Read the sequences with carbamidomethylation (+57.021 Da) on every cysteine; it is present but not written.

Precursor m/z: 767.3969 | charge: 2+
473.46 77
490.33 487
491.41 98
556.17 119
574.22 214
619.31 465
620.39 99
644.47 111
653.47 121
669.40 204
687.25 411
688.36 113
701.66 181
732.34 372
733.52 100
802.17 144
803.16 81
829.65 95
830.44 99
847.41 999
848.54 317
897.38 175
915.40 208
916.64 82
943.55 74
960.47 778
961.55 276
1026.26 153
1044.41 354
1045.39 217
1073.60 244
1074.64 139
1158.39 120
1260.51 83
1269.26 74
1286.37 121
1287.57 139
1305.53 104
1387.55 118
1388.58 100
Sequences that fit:
1. VETMLLDLENQTK: firm
Monoisotopic mass: 1532.7756 Da
Backbone bonds with an ion: 10 of 12
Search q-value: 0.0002
Protein: Methyl-accepting chemotaxis protein McpC (mcpC, P54576)
Order taken from the database: V1-E2, T3-M4
Peak assignments: y4 at 490.33; y5 at 619.31; y6 at 732.34; y7 at 847.41; y8 at 960.47; y9 at 1073.60; y11 at 1305.53; y11++ at 653.47; b5 at 574.22; b6 at 687.25; b7 at 802.17; b8 at 915.40; b9 at 1044.41; b10 at 1158.39; b11 at 1286.37; b12 at 1387.55; y4-NH3 at 473.46; y8-NH3 at 943.55; y11-H2O at 1287.57; b5-H2O at 556.17; b6-H2O at 669.40; b8-H2O at 897.38; b11-NH3 at 1269.26; y4 iso1 at 491.41; y5 iso1 at 620.39; b6 iso1 at 688.36; y6 iso1 at 733.52; b7 iso1 at 803.16; y7 iso1 at 848.54; y8 iso1 at 961.55; b9 iso1 at 1045.39; y9 iso1 at 1074.64; b12 iso1 at 1388.58

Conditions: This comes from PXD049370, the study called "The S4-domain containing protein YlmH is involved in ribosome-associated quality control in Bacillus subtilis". Taxon: Bacillus subtilis subsp. subtilis str. 168. Sample conditions: strain: 168; material: cells; medium: LB; extract: anti-FLAG affinity pull-down, in-gel tryptic digest. Proteins were cut into peptides with trypsin. Run on Q Exactive Plus. Fragment tolerance: 0.5 m/z.